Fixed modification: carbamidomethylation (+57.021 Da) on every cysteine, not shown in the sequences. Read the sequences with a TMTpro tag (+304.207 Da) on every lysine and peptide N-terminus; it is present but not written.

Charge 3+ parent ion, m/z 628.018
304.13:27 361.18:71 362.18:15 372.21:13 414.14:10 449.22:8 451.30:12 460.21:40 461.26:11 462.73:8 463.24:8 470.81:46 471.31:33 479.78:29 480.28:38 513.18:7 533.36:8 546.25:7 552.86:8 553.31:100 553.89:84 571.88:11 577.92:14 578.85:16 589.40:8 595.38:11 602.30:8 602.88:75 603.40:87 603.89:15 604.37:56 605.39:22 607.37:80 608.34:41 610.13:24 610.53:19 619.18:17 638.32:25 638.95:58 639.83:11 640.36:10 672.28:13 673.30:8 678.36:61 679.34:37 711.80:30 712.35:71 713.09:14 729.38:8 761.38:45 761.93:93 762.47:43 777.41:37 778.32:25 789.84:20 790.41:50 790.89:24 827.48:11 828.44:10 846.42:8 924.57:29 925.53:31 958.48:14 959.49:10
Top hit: EVAPGSLFVAFVGER (0.99)
Modifications: only the fixed ones; Formula: C81[13C]7H137N19[15N]2O24; Explained intensity: 52%; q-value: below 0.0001; Protein's organism: Streptomyces formicae; Neutral mass: 1881.032 Da
Labelled peaks: 304.13 [y(2)] | 361.18 [y(3)] | 460.21 [y(4)] | 607.37 [y(5)] | 678.36 [y(6)] | 777.41 [y(7)] | 924.57 [y(8)] | 463.24 [y(8)(2+)] | 533.36 [b(2)] | 958.48 [b(7)] | 480.28 [b(7)(2+)] | 553.31 [b(8)(2+)] | 602.88 [b(9)(2+)] | 638.32 [b(10)(2+)] | 712.35 [b(11)(2+)] | 761.93 [b(12)(2+)] | 790.41 [b(13)(2+)] | 589.40 [y(5)-H2O] | 827.48 [b(6)-H2O] | 470.81 [b(7)-H2O(2+)] | 362.18 [y(3) isotope] | 461.26 [y(4) isotope] | 608.34 [y(5) isotope] | 959.49 [b(7) isotope]

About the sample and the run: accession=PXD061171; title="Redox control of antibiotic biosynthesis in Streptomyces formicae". The sample originates from Streptomyces formicae. Sample conditions: material: whole-cell biomass; medium: SFM agar; time: 5 days growth. The enzyme used for digestion was trypsin. The measurements used Orbitrap Eclipse as the mass spectrometer and CID for fragmentation. Low-resolution MS/MS; allow 0.5 m/z on fragment masses.